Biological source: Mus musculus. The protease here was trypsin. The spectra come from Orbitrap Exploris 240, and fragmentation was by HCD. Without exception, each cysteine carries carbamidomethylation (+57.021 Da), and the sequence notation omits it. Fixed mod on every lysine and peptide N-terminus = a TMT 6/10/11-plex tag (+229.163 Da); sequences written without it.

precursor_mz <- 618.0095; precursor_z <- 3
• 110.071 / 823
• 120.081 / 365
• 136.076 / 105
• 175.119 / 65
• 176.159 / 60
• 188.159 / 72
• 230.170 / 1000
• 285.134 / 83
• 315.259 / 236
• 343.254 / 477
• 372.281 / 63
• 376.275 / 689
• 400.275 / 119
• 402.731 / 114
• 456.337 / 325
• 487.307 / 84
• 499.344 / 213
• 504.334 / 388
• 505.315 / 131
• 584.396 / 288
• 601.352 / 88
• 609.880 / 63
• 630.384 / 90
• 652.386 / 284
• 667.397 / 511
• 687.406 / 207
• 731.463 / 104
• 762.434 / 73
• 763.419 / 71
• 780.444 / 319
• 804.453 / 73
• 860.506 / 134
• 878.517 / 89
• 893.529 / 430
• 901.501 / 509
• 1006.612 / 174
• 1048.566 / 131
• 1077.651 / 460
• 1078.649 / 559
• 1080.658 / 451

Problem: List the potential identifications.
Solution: GIVMGVDFHYQK
Conf.: 98%

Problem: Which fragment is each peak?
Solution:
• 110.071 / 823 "imm H"
• 120.081 / 365 "imm F"
• 136.076 / 105 "imm Y"
• 175.119 / 65 "none"
• 176.159 / 60 "none"
• 188.159 / 72 "none"
• 230.170 / 1000 "tag ion"
• 285.134 / 83 "internal FH"
• 315.259 / 236 "none"
• 343.254 / 477 "none"
• 372.281 / 63 "a2"
• 376.275 / 689 "y1"
• 400.275 / 119 "b2"
• 402.731 / 114 "y4++"
• 456.337 / 325 "none"
• 487.307 / 84 "y2-NH3"
• 499.344 / 213 "b3"
• 504.334 / 388 "y2"
• 505.315 / 131 "none"
• 584.396 / 288 "none"
• 601.352 / 88 "none"
• 609.880 / 63 "none"
• 630.384 / 90 "b4"
• 652.386 / 284 "none"
• 667.397 / 511 "y3"
• 687.406 / 207 "b5"
• 731.463 / 104 "none"
• 762.434 / 73 "none"
• 763.419 / 71 "none"
• 780.444 / 319 "none"
• 804.453 / 73 "y4"
• 860.506 / 134 "none"
• 878.517 / 89 "none"
• 893.529 / 430 "none"
• 901.501 / 509 "b7"
• 1006.612 / 174 "none"
• 1048.566 / 131 "b8"
• 1077.651 / 460 "none"
• 1078.649 / 559 "none"
• 1080.658 / 451 "none"

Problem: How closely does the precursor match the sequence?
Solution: A theoretical m/z of 618.0112 puts the error at -2.8 ppm.

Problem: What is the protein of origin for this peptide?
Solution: Low-density lipoprotein receptor-related protein 2 (Lrp2, A2ARV4), residues 423 to 434.